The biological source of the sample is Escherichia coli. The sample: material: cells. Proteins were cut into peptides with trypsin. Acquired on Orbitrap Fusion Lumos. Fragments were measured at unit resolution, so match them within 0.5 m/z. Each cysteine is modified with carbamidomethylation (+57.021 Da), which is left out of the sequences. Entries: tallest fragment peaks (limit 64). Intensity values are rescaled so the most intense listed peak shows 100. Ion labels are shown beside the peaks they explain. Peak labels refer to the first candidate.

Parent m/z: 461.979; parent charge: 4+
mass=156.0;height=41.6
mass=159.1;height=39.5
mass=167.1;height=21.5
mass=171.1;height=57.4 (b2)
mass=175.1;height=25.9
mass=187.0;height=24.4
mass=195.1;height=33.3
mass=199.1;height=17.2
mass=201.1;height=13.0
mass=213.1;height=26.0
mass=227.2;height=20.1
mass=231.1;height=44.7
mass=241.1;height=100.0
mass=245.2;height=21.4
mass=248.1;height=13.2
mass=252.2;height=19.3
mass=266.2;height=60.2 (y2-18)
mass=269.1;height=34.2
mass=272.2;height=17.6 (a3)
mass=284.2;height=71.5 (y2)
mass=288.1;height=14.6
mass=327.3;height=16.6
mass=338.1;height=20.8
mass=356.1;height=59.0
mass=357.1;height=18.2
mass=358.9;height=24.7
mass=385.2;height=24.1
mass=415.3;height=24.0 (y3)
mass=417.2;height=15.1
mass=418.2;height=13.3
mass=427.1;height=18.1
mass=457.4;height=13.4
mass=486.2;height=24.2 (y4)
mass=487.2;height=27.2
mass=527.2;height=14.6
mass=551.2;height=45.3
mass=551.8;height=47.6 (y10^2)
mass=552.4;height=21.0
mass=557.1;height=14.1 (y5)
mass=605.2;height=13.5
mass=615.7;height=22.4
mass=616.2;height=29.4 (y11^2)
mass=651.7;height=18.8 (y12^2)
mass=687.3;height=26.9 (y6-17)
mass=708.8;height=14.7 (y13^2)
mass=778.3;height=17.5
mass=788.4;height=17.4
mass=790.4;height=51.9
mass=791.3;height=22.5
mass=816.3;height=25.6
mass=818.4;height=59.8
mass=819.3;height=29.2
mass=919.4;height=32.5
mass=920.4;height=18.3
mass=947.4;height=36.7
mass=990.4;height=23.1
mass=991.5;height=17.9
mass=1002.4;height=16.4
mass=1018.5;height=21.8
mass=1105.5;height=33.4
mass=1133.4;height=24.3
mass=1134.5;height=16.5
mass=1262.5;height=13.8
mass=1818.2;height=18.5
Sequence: GLEEDAEGLRAFAAMHK
Estimated probability: 0.99
Other candidates: none in contention
Formula: C79H125N23O26S | Share of listed intensity explained: 23% | Protein's organism: Escherichia coli | Observed mass: 1843.887 Da | Residues the ladder does not order: G1-L2, G8-F12, H16-K17